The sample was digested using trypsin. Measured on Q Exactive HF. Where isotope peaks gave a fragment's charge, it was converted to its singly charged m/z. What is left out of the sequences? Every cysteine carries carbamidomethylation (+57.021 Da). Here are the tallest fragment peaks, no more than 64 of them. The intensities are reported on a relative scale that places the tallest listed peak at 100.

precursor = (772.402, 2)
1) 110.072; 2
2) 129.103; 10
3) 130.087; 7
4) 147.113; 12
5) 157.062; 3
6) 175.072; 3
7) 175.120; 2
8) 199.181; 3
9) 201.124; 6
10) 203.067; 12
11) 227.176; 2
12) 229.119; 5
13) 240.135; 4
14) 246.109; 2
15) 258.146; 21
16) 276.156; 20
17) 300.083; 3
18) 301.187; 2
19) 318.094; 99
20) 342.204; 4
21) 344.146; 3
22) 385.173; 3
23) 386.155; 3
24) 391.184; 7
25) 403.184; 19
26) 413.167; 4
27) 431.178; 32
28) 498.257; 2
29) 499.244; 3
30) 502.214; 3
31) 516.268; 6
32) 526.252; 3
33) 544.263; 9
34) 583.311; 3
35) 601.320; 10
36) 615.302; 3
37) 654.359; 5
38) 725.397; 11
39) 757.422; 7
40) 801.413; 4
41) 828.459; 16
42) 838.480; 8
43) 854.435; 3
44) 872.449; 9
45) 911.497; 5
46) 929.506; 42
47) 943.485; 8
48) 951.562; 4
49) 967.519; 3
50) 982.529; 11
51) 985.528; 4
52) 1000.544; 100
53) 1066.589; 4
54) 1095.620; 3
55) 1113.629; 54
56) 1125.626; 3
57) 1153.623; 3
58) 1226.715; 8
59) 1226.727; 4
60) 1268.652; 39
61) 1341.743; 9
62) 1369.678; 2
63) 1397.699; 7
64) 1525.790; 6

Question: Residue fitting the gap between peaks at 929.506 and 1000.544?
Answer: Difference 71.038, in line with alanine (A) (residue mass 71.037).

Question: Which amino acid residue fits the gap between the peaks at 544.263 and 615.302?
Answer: The gap comes to 71.039. The residue that fits is alanine (A), residue mass 71.037.

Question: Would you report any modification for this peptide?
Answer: No, none to report.

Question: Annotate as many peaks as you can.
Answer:
147.113: y1
276.156: y2
391.184: y3
601.320: y5
757.422: y6
828.459: y7
929.506: y8
1000.544: y9
1113.629: y10
1226.715: y11
1341.743: y12
203.067: b2
318.094: b3
431.178: b4
544.263: b5
615.302: b6
943.485: b9
1153.623: b11
1268.652: b12
1397.699: b13
129.103: y1-H2O
130.087: y1-NH3
258.146: y2-H2O
583.311: y5-H2O
911.497: y8-H2O
982.529: y9-H2O
1095.620: y10-H2O
300.083: b3-H2O
413.167: b4-H2O
526.252: b5-H2O
175.072: a2
403.184: a4
516.268: a5
1125.626: a11
199.181: int(LL-CO)
201.124: int(DL-CO)
227.176: int(LL)
229.119: int(DL)
342.204: int(DLL)
344.146: int(DDL)

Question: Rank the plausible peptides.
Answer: SDDLLATARPIDEK, very high

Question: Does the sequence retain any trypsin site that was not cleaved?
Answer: No.

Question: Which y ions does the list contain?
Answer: y1, y2, y3, y5, y6, y7, y8, y9, y10, y11 and y12.

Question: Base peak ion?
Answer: Ion y9 is the peak at m/z 1000.544: the last 9 residues (ATARPIDEK), charge 1+.